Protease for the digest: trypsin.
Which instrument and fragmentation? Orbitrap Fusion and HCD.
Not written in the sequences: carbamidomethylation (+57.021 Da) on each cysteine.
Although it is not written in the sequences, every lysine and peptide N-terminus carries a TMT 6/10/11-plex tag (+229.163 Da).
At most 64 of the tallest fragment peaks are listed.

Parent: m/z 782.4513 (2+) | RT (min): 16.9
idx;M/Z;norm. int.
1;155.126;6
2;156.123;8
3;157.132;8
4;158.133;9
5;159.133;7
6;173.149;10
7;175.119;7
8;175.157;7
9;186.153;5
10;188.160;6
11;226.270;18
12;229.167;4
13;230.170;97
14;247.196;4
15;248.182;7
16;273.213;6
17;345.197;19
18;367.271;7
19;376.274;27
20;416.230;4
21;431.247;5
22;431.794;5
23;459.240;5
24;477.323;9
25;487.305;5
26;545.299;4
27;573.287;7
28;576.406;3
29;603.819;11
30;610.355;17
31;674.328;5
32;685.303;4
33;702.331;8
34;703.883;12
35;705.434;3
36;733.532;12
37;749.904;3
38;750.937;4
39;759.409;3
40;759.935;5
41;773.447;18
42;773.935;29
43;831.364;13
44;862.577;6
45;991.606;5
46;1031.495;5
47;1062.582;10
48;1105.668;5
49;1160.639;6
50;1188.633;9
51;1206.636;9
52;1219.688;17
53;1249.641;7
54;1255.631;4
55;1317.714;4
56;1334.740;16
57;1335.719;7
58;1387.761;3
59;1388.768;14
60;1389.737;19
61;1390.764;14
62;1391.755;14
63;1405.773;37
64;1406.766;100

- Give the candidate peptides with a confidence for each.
  DNNEEKK
Match probability: 99%
Other candidates: none

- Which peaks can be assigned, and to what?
  intact tag at 230.170; precursor-NH3 2+ at 773.935; y(1) at 376.274; b(1) at 345.197; precursor-H2O 2+ at 773.447; y(6) at 1219.688; y(6) 2+ at 610.355; b(5) at 831.364; y(2) at 733.532; b(6) at 1188.633; b(4) at 702.331; b(3) at 573.287; y(3) at 862.577; b(2) at 459.240; a(4) at 674.328; y(5) at 1105.668; a(2) at 431.247; y(4) at 991.606; y(4)-H2O 2+ at 487.305; b(4)-NH3 at 685.303

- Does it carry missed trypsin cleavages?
  The missed-cleavage count is 1, with no cut after K6.

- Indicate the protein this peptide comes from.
  WW domain-binding protein 11 (WBP11, Q9Y2W2), residues 297 to 303.

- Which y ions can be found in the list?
  y1, y2, y3, y4, y5 and y6.

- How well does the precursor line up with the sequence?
  m/z calculated: 782.4509. Resulting error: +0.5 ppm.